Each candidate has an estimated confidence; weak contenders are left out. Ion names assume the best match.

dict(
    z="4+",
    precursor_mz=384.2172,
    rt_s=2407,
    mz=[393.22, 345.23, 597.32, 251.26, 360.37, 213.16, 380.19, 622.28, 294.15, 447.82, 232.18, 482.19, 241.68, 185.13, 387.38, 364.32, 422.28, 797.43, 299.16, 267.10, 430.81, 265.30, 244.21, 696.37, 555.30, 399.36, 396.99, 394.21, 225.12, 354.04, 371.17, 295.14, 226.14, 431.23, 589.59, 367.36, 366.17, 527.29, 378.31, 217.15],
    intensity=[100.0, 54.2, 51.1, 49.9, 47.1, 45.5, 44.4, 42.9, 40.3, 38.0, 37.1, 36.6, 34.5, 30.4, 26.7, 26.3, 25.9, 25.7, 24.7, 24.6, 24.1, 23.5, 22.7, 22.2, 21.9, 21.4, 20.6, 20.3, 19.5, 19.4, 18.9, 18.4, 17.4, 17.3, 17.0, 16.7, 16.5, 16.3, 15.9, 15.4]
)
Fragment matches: 232.18 -> y2 +GR, 345.23 -> y3 +L, 482.19 -> y4 +H, 241.68 -> y4++, 597.32 -> y5 +D, 797.43 -> y7 +SL, 399.36 -> y7++, 447.82 -> y8++ +P, 589.59 -> y10++ +VR(+28.03), 393.22 -> y10+++, 431.23 -> y11+++ +L, 244.21 -> b2 +EN, 299.16 -> y5++ or y8+++, 360.37 -> y9+++ or b6-H2O++
ID: ENLVR(+28.03)PSLDHLGR
ID confidence: 85%
Close rivals: something else (15%)
PTMs: dimethylation on R5
Molecular formula: C66H112N22O20
Calculated monoisotopic mass: 1532.8423 Da
Explained intensity: 44%
Backbone bonds with an ion: 8 of 12
Taxon: Mus musculus
Order taken from the database: E1-N2, V4-R5, S7-L8, G12-R13

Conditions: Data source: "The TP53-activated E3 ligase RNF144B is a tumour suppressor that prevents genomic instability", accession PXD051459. Sample organism: Mus musculus. The enzyme used for digestion was trypsin. Instrument: Orbitrap Eclipse, HCD. Expect fragment mass errors of up to 0.5 m/z.